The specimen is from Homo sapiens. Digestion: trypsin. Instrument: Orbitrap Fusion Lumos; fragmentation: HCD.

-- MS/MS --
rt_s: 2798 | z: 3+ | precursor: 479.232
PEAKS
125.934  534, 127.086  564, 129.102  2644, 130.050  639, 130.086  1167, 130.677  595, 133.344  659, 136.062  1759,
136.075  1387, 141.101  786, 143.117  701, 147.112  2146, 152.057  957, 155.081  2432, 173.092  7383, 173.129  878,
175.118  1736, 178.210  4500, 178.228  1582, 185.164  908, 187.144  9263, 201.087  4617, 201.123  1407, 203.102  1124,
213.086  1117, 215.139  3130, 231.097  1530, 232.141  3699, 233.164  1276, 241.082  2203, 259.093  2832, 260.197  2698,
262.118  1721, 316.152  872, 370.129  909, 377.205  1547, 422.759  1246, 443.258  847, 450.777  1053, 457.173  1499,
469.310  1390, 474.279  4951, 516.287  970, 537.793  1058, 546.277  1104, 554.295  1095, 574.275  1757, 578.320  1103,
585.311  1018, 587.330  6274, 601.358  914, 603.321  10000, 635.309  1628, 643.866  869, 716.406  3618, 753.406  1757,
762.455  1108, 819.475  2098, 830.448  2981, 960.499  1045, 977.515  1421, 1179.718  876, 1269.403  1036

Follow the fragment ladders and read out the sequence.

The neutral mass is 1434.674 Da for the 3+ precursor at m/z 479.232.

The y series goes from the C-terminus, and its starting value is water plus a proton (19.018):
y1 175.118: +156.100 = R
y2 232.141: +57.023 = G
y? 474.279: +242.138 = a gap, perhaps E + L/I, or K + N
y? 603.321: +129.042 = E
y? 716.406: +113.085 = L/I
y? 830.448: +114.042 = N
y? 977.515: +147.067 = F
The last y ion falls 458.17 short of MH+, which corresponds to residues left unassigned

These steps get as far as {458.17}FNLE{242.138}GR, leaving the gaps open. I and L are not distinguished.

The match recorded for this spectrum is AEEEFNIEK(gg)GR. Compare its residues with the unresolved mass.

The gap of 458.17 is AEEE, calculated 458.165.
The gap of 242.138 is K(gg), calculated 242.138.
Total: 1434.674 Da calculated, 1434.674 Da from the precursor.

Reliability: 99%
Fragment matches: 173.09 a2 | 175.12 y1 | 201.09 b2 | 232.14 y2 | 474.28 y3 | 585.31 y4-H2O | 603.32 y4 | 716.41 y5 | 830.45 y6 | 977.52 y7